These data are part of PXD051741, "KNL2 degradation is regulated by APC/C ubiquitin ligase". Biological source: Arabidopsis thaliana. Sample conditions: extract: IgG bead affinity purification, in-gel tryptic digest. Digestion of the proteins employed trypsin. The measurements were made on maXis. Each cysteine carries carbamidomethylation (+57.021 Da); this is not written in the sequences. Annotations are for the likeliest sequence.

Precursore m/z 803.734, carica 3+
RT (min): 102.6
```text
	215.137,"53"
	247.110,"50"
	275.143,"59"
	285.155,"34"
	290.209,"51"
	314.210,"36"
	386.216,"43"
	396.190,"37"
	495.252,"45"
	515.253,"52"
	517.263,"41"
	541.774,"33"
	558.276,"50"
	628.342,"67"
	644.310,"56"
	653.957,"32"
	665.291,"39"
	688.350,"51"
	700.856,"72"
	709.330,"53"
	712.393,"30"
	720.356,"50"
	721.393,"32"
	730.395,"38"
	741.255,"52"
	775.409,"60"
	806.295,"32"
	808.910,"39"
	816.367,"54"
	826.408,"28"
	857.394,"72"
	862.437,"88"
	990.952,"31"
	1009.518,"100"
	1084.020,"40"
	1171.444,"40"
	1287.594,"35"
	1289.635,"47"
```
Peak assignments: 215.137 = b2; 314.210 = b3; 386.216 = y3; 515.253 = y4; 558.276 = b5; 628.342 = y5; 775.409 = y6; 816.367 = b7; 862.437 = y7; 1009.518 = y8; 1287.594 = b11
Proposed peptides:
#1 TLVDEEELMNLLFSFLEPNR, probability 0.65
#2 TLVEDEELMNLLFSFLEPNR, probability 0.20
Neutral mass: 2408.180 Da